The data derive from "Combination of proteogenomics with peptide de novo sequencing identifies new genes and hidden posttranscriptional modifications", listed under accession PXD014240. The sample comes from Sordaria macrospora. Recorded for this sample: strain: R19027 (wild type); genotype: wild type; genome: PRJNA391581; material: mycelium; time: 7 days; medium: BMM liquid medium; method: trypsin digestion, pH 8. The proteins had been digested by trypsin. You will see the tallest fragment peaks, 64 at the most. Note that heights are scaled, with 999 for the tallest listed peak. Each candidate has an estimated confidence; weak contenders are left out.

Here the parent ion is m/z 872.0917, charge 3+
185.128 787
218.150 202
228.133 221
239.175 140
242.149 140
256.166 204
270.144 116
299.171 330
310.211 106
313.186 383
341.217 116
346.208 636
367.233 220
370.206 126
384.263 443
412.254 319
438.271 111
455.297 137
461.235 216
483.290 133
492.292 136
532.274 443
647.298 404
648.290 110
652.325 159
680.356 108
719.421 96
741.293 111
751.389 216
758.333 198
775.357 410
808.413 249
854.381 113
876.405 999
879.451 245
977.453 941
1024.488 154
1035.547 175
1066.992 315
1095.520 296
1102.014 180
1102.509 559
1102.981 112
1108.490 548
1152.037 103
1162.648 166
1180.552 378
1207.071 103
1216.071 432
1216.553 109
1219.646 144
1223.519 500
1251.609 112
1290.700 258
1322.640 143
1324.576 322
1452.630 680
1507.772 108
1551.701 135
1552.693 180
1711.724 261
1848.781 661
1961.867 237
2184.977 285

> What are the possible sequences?
* ALAGVAGIIHC[Carbamidomethyl]VGATDMTTQDADGAAK, very high, 99%

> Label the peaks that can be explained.
b2 at 185.128 | y2 at 218.150 | int. AGV at 228.133 | int. LAG at 242.149 | b3 at 256.166 | int. AGVA at 299.171 | b4 at 313.186 | int. LAGV at 341.217 | y4 at 346.208 | a5 at 384.263 | b5 at 412.254 | a6 at 455.297 | y5 at 461.235 | b6 at 483.290 | y6 at 532.274 | y7 at 647.298 | y8-NH3 at 758.333 | y8 at 775.357 | y9 at 876.405 | y10 at 977.453 | y22 2+ at 1102.014 | y11 at 1108.490 | b12 at 1162.648 | y12 at 1223.519 | b14 at 1290.700 | y13 at 1324.576 | y15 at 1452.630 | y16 at 1551.701 | y16 iso1 at 1552.693 | y17 at 1711.724 | y18 at 1848.781 | y19 at 1961.867